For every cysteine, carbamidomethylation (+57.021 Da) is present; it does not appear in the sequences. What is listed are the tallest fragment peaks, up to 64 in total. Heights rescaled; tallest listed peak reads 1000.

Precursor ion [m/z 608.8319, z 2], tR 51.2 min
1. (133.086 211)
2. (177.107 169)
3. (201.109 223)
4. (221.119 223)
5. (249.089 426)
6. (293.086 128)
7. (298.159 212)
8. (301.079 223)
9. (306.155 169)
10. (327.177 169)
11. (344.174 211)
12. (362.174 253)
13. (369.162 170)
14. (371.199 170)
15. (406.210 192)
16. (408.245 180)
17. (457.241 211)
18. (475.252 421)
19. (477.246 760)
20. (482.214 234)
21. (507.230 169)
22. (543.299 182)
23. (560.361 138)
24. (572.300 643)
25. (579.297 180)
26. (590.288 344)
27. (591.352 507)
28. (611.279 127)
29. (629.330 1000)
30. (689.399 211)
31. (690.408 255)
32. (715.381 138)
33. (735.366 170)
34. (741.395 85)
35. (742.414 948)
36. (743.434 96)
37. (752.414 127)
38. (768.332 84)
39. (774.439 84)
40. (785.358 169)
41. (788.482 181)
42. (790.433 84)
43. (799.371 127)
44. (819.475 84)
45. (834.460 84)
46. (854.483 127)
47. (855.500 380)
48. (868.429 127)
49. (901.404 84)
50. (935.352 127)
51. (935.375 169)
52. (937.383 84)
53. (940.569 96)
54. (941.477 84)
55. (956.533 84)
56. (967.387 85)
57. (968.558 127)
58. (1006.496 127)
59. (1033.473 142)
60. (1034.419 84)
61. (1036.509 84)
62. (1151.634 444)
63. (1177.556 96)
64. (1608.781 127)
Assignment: M[+15.9949]TLLLGPPSSGK
How sure: 80%
Close rivals: M[+15.9949]TLILGPPSSGK 20%
The sequence fits with Ile and with Leu.
Measured neutral mass: 1215.649 Da
Peak assignments for the leading candidate: y6+ 572.300 | y7+ 629.330 | y9+ 855.500 | y10+ 968.558 | b2+ 249.089 | b3+ 362.174 | b4+ 475.252 | b7+ 742.414 | b4-H2O+ 457.241

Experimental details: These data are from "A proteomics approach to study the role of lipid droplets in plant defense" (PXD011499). The sample derives from Arabidopsis thaliana. Recorded for this sample: material: leaf lipid droplets. Cleaved with trypsin. Acquired on TripleTOF 5600.